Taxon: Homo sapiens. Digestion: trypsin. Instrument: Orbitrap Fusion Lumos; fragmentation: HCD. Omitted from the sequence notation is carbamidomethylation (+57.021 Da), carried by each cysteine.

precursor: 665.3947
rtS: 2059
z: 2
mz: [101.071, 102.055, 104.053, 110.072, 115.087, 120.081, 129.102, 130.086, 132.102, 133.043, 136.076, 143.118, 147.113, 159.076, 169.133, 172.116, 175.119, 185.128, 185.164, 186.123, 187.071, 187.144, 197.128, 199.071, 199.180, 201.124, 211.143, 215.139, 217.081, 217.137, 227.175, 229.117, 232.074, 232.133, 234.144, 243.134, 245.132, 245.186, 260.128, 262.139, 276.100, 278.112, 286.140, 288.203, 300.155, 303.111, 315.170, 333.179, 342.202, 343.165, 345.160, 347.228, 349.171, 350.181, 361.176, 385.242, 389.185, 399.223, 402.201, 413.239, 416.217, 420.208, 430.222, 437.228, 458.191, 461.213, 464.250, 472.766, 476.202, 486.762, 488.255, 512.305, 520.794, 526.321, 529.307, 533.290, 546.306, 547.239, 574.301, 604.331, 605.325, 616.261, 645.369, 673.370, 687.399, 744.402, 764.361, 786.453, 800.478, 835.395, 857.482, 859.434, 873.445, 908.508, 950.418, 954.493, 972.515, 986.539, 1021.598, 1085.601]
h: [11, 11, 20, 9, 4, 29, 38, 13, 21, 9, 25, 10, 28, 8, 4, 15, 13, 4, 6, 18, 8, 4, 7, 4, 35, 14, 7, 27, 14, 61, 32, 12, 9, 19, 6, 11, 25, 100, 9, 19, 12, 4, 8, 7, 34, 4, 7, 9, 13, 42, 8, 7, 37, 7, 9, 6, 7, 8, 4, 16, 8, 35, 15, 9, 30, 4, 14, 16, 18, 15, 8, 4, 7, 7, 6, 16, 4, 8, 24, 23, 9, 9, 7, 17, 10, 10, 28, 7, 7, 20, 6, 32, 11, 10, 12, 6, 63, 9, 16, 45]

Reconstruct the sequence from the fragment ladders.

Precursor record: m/z 665.3947 | charge 2+ | neutral mass 1328.775 Da.

b series, read from the N-terminus, starting from a proton (1.007):
b2 186.123: +185.116 = a gap that could be G + K
b4 461.213: +275.090 = a gap that could be M(+15.99) + Q
b5 574.301: +113.088 = L/I
b6 673.370: +99.069 = V
b7 744.402: +71.032 = A
b8 859.434: +115.032 = D
b9 972.515: +113.081 = L/I
b10 1085.601: +113.086 = L/I
From the final b ion to the full peptide (MH+, water subtracted): 226.17 = tentatively L/I + L/I

These singly charged ions give only part of the sequence: {185.116}{275.090}LVADLL{226.17}. L stands for leucine or isoleucine, which have the same mass.

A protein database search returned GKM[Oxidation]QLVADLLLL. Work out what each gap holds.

185.116: GK, 185.116 by calculation
275.090: M[Oxidation]Q, 275.094 by calculation
226.17: LL, 226.168 by calculation
Calculated mass 1328.774 Da; observed 1328.775 Da.

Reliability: confident, 99%
Peak identities: 101.071 [immonium Q] | 104.053 [immonium M] | 132.102 [y1] | 186.123 [b2] | 227.175 [y2-H2O] | 245.186 [y2] | 286.140 [int VAD] | 300.155 [int ADL] | 342.202 [int DLL] | 389.185 [int M[Oxidation]QL] | 399.223 [int LVAD] | 413.239 [int ADLL] | 430.222 [b8^2] | 461.213 [b4] | 486.762 [b9^2] | 488.255 [int M[Oxidation]QLV] | 546.306 [a5] | 574.301 [b5] | 673.370 [b6] | 744.402 [b7] | 859.434 [b8] | 972.515 [b9] | 1021.598 [b10-CH4SO] | 1085.601 [b10]